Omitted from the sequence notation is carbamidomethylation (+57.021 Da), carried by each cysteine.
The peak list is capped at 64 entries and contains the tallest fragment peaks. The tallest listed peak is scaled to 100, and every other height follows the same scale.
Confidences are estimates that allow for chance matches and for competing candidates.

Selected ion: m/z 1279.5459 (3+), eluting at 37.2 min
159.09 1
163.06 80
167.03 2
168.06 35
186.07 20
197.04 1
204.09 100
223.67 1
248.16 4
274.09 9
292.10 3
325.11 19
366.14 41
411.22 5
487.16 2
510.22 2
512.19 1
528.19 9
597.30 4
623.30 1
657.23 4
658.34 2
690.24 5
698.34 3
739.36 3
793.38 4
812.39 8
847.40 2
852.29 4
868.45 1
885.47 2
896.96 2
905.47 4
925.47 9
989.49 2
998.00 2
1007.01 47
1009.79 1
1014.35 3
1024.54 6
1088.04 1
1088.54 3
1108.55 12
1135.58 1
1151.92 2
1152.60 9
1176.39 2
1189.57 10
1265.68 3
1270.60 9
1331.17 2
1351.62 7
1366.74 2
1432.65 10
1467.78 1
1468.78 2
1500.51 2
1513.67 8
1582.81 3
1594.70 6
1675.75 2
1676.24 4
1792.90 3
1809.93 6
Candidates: {"LNDTTLQVLNTWYTK carrying about 2027 Da of N-glycan of unsettled composition": "90%"}
Ions assigned: 204.09 HexNAc | 1007.01 Y1++ | 366.14 HexHexNAc | 168.06 HexNAc-2H2O | 186.07 HexNAc-H2O | 1108.55 Y2++ | 1189.57 Y3++ | 925.47 y7 | 528.19 Hex2HexNAc | 1152.60 y9 | 1270.60 Y4++ | 812.39 y6 | 1351.62 Y5++ | 1024.54 y8 | 1809.93 Y0 | 411.22 y3 | 905.47 Y0++ | 597.30 y4 | 793.38 Y3+++ | 248.16 y2 | 1265.68 y10 | 698.34 y5 | 1582.81 y13 | 739.36 Y2+++ | 1366.74 y11 | 847.40 Y4+++ | 1468.78 y12 isotope | 658.34 b6 | 885.47 b8 | 1135.58 y9-NH3 | 159.09 Imm-W | 1467.78 y12

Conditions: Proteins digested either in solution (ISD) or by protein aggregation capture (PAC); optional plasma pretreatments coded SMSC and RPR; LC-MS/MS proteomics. enzyme=trypsin. Fragmentation was done with HCD.